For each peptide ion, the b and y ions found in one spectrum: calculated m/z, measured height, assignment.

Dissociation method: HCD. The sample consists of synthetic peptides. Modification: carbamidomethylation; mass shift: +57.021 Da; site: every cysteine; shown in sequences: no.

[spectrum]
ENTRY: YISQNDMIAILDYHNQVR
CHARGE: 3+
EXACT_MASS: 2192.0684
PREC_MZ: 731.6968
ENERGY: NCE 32
m/z;intensité;attribution
175.119;26;y1
274.187;10;y2
277.155;56;b2
327.178;9;y5++
364.187;9;b3
402.246;10;y3
408.709;16;y6++
466.223;9;y7++
492.245;3;b4
516.289;34;y4
522.765;19;y8++
579.307;15;y9++
614.825;30;y10++
653.348;38;y5
671.367;18;y11++
721.315;2;b6
736.888;14;y12++
794.401;12;y13++
816.411;59;y6
851.422;20;y14++
915.452;6;y15++
931.438;71;y7
958.968;45;y16++
1015.510;3;y17++
1036.477;3;b9
1044.522;100;y8
1149.561;2;b10
1157.606;48;y9
1228.643;98;y10
1341.727;27;y11
1472.768;10;y12
1587.795;4;y13
1701.838;4;y14

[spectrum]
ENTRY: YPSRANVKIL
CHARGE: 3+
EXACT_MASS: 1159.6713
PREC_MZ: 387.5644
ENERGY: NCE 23
m/z;intensité;attribution
132.102;4;y1
245.186;7;y2
261.123;1;b2
373.281;1;y3
450.785;16;y8++
458.754;2;b8++
499.311;100;y9++
515.296;3;b9++
788.405;1;b7

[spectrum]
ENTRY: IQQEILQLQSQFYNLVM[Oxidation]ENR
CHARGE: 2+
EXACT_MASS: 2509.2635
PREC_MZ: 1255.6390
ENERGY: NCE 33
m/z;intensité;attribution
175.119;17;y1
242.150;65;b2
289.162;26;y2
370.208;42;b3
418.204;24;y3
499.251;100;b4
565.240;56;y4
612.335;76;b5
664.308;32;y5
665.316;5;y10++
725.419;37;b6
777.392;24;y6
853.478;41;b7
891.435;47;y7
966.562;27;b8
1054.499;30;y8
1094.620;4;b9
1201.567;30;y9
1329.626;20;y10
1416.658;41;y11
1544.716;36;y12
1657.800;16;y13
1785.859;5;y14
1898.943;3;y15

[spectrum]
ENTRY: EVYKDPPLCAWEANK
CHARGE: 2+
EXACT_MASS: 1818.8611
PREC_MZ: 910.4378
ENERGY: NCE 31
m/z;intensité;attribution
147.113;3;y1
229.118;16;b2
261.156;8;y2
332.193;9;y3
392.182;5;b3
461.235;7;y4
520.277;3;b4
544.763;2;y9++
593.290;17;y10++
635.304;40;b5
647.315;7;y5
714.851;7;y12++
718.352;4;y6
732.356;2;b6
796.382;7;y13++
878.383;8;y7
942.493;2;b8
991.467;2;y8
1088.519;14;y9
1102.524;2;b9
1173.561;4;b10
1185.572;100;y10
1300.599;17;y11
1428.694;2;y12